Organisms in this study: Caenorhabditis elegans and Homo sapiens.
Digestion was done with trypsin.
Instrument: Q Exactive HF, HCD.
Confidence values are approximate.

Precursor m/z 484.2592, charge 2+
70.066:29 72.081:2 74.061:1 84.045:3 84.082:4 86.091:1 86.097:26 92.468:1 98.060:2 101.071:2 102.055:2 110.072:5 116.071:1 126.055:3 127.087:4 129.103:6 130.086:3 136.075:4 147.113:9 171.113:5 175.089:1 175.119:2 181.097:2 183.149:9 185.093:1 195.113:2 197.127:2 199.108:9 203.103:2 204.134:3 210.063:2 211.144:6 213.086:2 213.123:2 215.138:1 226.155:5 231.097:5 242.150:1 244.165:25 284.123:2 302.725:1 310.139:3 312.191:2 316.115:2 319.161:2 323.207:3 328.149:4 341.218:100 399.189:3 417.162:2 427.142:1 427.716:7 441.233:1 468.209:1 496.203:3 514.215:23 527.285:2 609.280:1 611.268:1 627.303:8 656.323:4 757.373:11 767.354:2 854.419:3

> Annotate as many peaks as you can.
| m/z | ion |
|---|---|
| 70.066 | Imm-P |
| 74.061 | Imm-T |
| 84.045 | Imm-E-H2O |
| 84.082 | Imm-K-NH3 |
| 86.097 | Imm-L/I |
| 102.055 | Imm-E |
| 129.103 | y1-H2O+ |
| 130.086 | y1-NH3+ |
| 147.113 | y1+ |
| 171.113 | internal PT-CO |
| 181.097 | internal PT-H2O |
| 183.149 | a2+ |
| 185.093 | internal DP-CO |
| 195.113 | internal PP |
| 199.108 | internal PT |
| 203.103 | internal TE-CO |
| 211.144 | b2+ |
| 213.086 | internal DP |
| 226.155 | y2-H2O+ |
| 231.097 | internal TE |
| 244.165 | y2+ |
| 284.123 | internal ADP |
| 310.139 | internal DPP |
| 312.191 | b3+ |
| 316.115 | internal EAD |
| 323.207 | y3-H2O+ |
| 328.149 | internal PTE |
| 341.218 | y3+ |
| 399.189 | internal PTEA |
| 417.162 | internal TEAD |
| 427.716 | y8++ |
| 441.233 | b4+ |
| 514.215 | internal PTEAD |
| 527.285 | y5+ |
| 611.268 | internal PTEADP |
| 627.303 | b6+ |
| 656.323 | y6+ |
| 757.373 | y7+ |
| 854.419 | y8+ |

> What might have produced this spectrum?
- LPTEADPPK (prob. 0.99)

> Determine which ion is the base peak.
Ion y3+ is the peak at m/z 341.218: the last 3 residues (PPK), charge 1+.

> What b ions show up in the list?
b2, b3, b4 and b6.

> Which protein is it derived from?
Protein F37C4.5 (CELE_ZK1055.7, O76449, Caenorhabditis elegans), residues 79 to 87.

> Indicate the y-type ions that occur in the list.
y1, y2, y3, y5, y6, y7 and y8.